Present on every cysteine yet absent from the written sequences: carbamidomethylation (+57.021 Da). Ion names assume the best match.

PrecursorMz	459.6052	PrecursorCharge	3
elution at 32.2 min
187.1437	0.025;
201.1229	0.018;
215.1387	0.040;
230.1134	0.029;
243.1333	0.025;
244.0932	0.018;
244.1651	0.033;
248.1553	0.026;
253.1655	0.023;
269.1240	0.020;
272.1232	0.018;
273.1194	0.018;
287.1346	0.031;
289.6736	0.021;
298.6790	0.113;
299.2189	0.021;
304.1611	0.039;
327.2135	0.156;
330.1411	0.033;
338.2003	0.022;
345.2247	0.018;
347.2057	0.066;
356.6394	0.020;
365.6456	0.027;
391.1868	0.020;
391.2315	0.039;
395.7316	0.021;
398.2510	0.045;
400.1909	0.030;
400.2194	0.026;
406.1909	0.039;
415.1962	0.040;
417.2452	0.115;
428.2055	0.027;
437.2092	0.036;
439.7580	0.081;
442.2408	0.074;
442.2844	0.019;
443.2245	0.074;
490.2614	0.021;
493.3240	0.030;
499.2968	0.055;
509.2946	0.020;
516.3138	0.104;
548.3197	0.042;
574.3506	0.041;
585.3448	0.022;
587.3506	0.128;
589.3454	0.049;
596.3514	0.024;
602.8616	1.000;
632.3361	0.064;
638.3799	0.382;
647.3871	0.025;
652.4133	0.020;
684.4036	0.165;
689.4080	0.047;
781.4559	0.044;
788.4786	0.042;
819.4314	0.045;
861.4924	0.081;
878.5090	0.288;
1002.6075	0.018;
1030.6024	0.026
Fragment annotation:
215.1387 → LE-CO internal
230.1134 → b3
243.1333 → LE internal
287.1346 → y2-NH3
289.6736 → b6-H2O^2+
298.6790 → b6^2+
304.1611 → y2
327.2135 → GLR internal
338.2003 → b7-H2O^2+
347.2057 → b7^2+
391.2315 → y7^2+
395.7316 → b8^2+
398.2510 → AGLR internal
400.2194 → y3-NH3
417.2452 → y3
439.7580 → y8^2+
499.2968 → b5
509.2946 → y9-NH3^2+
516.3138 → y4
574.3506 → y10^2+
587.3506 → y5
596.3514 → b6
602.8616 → y11^2+
638.3799 → y12^2+
684.4036 → y6
781.4559 → y7
861.4924 → b9
878.5090 → y8
Top hit: TAGLRPPPAVLER (very high, 99%)
Chemical formula: C61H105N19O17
Precursor error: +0.1 ppm
Bonds covered: 10 of 12
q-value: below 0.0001
Source protein: ATP-dependent RNA helicase SUV3, mitochondrial (CTHT_0032870, G0S5G4)
Organism: Chaetomium thermophilum
Stretches of unproven order: L4-R5, E12-R13

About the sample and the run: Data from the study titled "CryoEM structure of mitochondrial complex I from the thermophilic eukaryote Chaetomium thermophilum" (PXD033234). The sample was sourced from Thermochaetoides thermophila. Experimental condition: material: purified mitochondrial complex I. Enzyme: trypsin. Acquisition: HCD on Orbitrap Fusion Lumos.